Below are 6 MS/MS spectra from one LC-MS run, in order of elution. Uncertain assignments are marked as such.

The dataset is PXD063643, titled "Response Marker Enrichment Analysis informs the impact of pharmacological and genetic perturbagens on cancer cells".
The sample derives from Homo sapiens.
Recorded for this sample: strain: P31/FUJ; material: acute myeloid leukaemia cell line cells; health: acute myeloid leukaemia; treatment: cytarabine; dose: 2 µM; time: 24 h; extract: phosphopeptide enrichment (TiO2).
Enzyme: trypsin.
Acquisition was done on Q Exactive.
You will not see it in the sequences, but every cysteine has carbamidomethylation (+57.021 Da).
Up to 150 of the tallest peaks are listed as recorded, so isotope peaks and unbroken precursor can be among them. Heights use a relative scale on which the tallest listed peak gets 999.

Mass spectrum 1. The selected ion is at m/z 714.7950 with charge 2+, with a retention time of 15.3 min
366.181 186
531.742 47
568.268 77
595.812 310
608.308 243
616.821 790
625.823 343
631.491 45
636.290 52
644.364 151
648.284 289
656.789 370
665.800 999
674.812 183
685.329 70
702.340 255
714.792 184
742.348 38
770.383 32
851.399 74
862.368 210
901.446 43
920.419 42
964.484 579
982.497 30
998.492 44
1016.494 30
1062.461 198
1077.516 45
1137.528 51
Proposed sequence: S(ph)SPSKCPSLDDR (low, 45%) or SS(ph)PSKCPSLDDR (very low, 35%) or SSPS(ph)KCPSLDDR (very low, 10%)
Localization is not certain.
From protein: Breast cancer type 1 susceptibility protein (BRCA1, P38398)
Organism: Homo sapiens
Interpreted peaks under the best match:
702.340	y6
862.368	y7
1077.516	y9
665.800	p-H3PO4²⁺
714.792	p²⁺

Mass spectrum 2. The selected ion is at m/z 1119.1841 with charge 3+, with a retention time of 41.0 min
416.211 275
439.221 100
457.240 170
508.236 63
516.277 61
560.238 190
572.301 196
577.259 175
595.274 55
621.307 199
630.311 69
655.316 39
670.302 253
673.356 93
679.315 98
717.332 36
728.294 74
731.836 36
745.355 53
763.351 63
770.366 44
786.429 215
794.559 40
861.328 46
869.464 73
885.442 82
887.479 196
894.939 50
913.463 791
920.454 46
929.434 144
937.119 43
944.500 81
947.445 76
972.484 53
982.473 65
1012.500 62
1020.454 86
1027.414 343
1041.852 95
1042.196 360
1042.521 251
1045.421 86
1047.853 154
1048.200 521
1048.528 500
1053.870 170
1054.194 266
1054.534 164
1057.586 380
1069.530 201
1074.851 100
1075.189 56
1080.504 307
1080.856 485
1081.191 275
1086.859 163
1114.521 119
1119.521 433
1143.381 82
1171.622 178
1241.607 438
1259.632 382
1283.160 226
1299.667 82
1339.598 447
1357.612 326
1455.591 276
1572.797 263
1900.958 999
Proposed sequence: KATDGVTLTGINQTGDQSLPSKPSS(ph)VSS(ph)YEK (very low, 30%) or KATDGVTLTGINQTGDQSLPSKPS(ph)SVSS(ph)YEK (very low, 25%) or KATDGVTLTGINQTGDQSLPSKPSS(ph)VS(ph)SYEK (very low, 15%) or KATDGVTLTGINQTGDQSLPSKPS(ph)SVS(ph)SYEK (very low, 10%) or something else (very low, 20%)
Localization is not certain.
Interpreted peaks under the best match:
439.221	y3
1143.381	y9
1455.591	y12
728.294	y12²⁺
416.211	b4
572.301	b6
673.356	b7
786.429	b8
887.479	b9
944.500	b10
1057.586	b11
1171.622	b12
1299.667	b13
1572.797	b16
1900.958	b19
508.236	y4-H3PO4
595.274	y5-H3PO4
861.328	y7-H3PO4
1045.421	y9-H3PO4
1357.612	y12-H3PO4
679.315	y12-H3PO4²⁺
929.434	y17-H3PO4²⁺
869.464	b9-H2O
885.442	b18-H2O²⁺
1283.160	b26-H3PO4²⁺
457.240	int. INQT

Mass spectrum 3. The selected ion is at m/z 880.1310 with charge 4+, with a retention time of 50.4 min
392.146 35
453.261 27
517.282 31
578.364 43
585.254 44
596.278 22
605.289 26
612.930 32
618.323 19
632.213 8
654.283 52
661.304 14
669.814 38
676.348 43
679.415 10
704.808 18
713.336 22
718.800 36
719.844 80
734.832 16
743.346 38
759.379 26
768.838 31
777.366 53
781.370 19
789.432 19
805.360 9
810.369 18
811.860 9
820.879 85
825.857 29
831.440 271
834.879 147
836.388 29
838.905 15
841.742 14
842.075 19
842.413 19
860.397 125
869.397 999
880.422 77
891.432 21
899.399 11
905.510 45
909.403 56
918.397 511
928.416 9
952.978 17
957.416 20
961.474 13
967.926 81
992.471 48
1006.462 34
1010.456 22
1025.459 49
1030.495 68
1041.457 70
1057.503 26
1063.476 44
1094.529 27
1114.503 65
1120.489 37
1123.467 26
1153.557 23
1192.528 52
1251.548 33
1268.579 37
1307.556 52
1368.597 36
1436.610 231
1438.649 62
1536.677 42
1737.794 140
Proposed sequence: VKAS(ph)PITNDGEDEFVPSDGLDKDEYTFS(ph)PGK (high, 95%)
Precursor error: +1.4 ppm
Share of listed intensity explained: 71%
From protein: DNA topoisomerase 2-beta (TOP2B, Q02880)
Organism: Homo sapiens
Interpreted peaks:
1251.548	y10
1536.677	y13
768.838	y13²⁺
918.397	y16²⁺
967.926	y17²⁺
1041.457	y18²⁺
676.348	b6
891.432	b8
1006.462	b9
1063.476	b10
1192.528	b11
1307.556	b12
654.283	b12²⁺
1436.610	b13
718.800	b13²⁺
517.282	y5-H3PO4
618.323	y6-H3PO4
1025.459	y9-H3PO4
1153.557	y10-H3PO4
1268.579	y11-H3PO4
719.844	y13-H3PO4²⁺
777.366	y14-H3PO4²⁺
820.879	y15-H3PO4²⁺
1737.794	y16-H3PO4
869.397	y16-H3PO4²⁺
909.403	y16-H2O²⁺
992.471	y18-H3PO4²⁺
1114.503	y20-H3PO4²⁺
578.364	b6-H3PO4
679.415	b7-H3PO4
759.379	b7-H2O
1094.529	b11-H3PO4
605.289	b12-H3PO4²⁺
669.814	b13-H3PO4²⁺
743.346	b14-H3PO4²⁺
392.146	int. DEF
585.254	int. PSDGLD

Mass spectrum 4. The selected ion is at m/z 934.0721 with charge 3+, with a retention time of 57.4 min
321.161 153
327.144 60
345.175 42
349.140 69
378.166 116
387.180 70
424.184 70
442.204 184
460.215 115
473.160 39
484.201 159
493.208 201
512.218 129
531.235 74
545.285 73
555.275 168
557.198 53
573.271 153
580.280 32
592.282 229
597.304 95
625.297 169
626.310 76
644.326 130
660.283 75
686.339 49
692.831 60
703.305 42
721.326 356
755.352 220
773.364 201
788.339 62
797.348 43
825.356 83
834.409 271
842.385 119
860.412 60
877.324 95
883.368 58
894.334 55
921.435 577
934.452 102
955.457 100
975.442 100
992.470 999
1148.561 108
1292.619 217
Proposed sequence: AGGYYLEEDTLS(ph)EGSGVASLEVDCAK (low, 45%) or AGGYYLEEDT(ph)LSEGSGVASLEVDCAK (low, 40%) or something else (very low, 15%)
Localization is not certain.
From protein: Rho GTPase-activating protein 30 (ARHGAP30, Q7Z6I6)
Organism: Homo sapiens
Interpreted peaks under the best match:
493.208	y4
592.282	y5
721.326	y6
834.409	y7
921.435	y8
992.470	y9
1148.561	y11
1292.619	y13
512.218	b5
625.297	b6
883.368	b8
703.305	y6-H2O
975.442	y9-NH3
842.385	y16-H2O²⁺
597.304	a6

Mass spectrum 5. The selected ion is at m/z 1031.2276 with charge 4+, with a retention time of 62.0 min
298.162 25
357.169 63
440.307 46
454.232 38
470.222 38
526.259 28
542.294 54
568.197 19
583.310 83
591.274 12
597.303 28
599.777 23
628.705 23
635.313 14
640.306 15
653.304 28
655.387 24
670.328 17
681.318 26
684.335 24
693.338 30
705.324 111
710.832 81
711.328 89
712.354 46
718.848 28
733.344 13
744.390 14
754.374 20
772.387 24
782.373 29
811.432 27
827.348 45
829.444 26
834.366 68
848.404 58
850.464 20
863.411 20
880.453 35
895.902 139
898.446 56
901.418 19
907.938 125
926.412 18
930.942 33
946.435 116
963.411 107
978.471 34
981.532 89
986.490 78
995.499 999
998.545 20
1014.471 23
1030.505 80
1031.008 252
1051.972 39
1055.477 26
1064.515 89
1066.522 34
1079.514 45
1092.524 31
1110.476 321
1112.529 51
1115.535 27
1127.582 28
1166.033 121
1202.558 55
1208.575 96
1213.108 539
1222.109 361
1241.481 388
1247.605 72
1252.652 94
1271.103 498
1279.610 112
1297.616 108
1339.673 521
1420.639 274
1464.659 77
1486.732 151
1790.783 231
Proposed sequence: S(ph)VVSDLEADDVKGSVPLSSS(ph)PPATHFPDETEITNPVPK (very low, 35%) or SVVS(ph)DLEADDVKGSVPLSSS(ph)PPATHFPDETEITNPVPK (very low, 25%) or S(ph)VVSDLEADDVKGSVPLS(ph)SSPPATHFPDETEITNPVPK (very low, 10%) or SVVS(ph)DLEADDVKGSVPLS(ph)SSPPATHFPDETEITNPVPK (very low, 5%) or something else (very low, 25%)
Localization is not certain.
Interpreted peaks under the best match:
655.387	y6
998.545	y9
1127.582	y10
1339.673	y12
670.328	y12²⁺
1486.732	y13
898.446	y16²⁺
995.499	y18²⁺
1166.033	y21²⁺
1271.103	y23²⁺
568.197	b5
981.532	y9-NH3
986.490	y18-H2O²⁺
1222.109	y23-H3PO4²⁺
470.222	b5-H3PO4
583.310	b6-H3PO4
712.354	b7-H3PO4
1112.529	b11-H3PO4
1297.616	b13-H3PO4
930.942	b18-H2O²⁺

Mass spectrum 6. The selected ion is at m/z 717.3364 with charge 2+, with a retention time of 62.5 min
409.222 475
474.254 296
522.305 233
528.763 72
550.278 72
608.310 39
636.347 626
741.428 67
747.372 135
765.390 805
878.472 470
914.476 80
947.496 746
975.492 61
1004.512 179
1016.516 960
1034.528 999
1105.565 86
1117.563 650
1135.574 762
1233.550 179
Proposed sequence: SLTSS(ph)LENIFSR (very high, 98%)
Precursor error: -1.2 ppm
Share of listed intensity explained: 72%
From protein: TBC1 domain family member 4 (TBC1D4, O60343)
Organism: Homo sapiens
Interpreted peaks:
409.222	y3
522.305	y4
636.347	y5
765.390	y6
878.472	y7
1233.550	y10
747.372	y6-H2O
947.496	y8-H3PO4
474.254	y8-H3PO4²⁺
1034.528	y9-H3PO4
1135.574	y10-H3PO4